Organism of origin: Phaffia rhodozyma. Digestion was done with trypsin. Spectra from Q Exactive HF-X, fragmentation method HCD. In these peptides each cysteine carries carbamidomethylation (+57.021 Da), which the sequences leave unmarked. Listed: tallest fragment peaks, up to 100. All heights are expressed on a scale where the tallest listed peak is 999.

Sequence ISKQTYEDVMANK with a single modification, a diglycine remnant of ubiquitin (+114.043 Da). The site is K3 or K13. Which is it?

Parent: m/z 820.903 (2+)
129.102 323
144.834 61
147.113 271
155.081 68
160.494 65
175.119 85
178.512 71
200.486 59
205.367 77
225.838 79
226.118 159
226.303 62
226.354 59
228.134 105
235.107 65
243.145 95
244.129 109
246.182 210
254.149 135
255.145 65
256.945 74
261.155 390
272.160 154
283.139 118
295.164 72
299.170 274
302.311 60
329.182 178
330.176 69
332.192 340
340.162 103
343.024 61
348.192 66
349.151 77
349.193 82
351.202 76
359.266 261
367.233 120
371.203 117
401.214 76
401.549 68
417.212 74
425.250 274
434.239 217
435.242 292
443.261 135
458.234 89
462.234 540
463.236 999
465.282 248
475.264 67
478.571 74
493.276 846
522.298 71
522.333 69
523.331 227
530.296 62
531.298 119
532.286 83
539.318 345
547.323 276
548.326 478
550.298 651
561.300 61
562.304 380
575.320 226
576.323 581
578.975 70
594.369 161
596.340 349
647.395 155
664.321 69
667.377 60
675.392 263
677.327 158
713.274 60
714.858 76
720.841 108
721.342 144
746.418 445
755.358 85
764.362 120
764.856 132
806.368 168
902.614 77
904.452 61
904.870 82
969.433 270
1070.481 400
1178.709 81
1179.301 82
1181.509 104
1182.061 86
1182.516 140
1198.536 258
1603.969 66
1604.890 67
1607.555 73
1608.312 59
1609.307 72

On the basis of y(4) at 463.236, y(5) at 562.304 and y(9) at 1070.481, the site that fits is K3, not K13. Modification site K3, peptide ISK[GG]QTYEDVMANK.

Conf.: secure
Fragment ions:
y(1)-H2O: 129.10
y(1): 147.11
y(2)-H2O: 243.15
y(2)-NH3: 244.13
y(2): 261.16
y(3): 332.19
b(3)-H2O: 425.25
b(3): 443.26
internal-SK[GG]Q: 458.23
y(4): 463.24
y(5): 562.30
y(6): 677.33
y(11)++: 720.84
y(11)++ iso1: 721.34
y(12)-H2O++: 755.36
y(12)++: 764.36
y(12)++ iso1: 764.86
y(7): 806.37
y(8): 969.43
y(9): 1070.48
y(10)-NH3: 1181.51
y(10)-NH3 iso1: 1182.52
y(10): 1198.54